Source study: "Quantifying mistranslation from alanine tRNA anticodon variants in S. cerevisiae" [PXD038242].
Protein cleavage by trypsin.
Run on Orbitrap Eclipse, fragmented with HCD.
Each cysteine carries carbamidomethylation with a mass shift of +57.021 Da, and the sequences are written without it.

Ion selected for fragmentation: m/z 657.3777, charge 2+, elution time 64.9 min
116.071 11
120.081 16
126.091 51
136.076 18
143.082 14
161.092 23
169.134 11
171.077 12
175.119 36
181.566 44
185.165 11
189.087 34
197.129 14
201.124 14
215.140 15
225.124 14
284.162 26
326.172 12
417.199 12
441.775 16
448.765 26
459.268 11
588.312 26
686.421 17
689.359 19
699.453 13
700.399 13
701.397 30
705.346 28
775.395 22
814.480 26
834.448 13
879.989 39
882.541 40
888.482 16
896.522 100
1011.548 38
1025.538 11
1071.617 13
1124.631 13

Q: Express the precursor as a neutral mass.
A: 1312.741 Da, which is the difference m/z − 1.00728 multiplied by 2.

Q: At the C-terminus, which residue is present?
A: The residue is arginine (R).

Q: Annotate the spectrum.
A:
126.091,immonium K(ac)-17
175.119,y1
701.397,y6
814.480,y7
588.312,y5
215.140,a2
225.124,b2-18
1071.617,y9

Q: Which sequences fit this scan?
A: ELSK[Acetyl]IINELGR [98%]

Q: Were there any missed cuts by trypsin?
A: The peptide contains none.

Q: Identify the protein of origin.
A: Helicase SEN1 (SEN1, Q00416), residues 1521 to 1531.

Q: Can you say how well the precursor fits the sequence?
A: By calculation the m/z is 657.3748, which means an error of +4.4 ppm.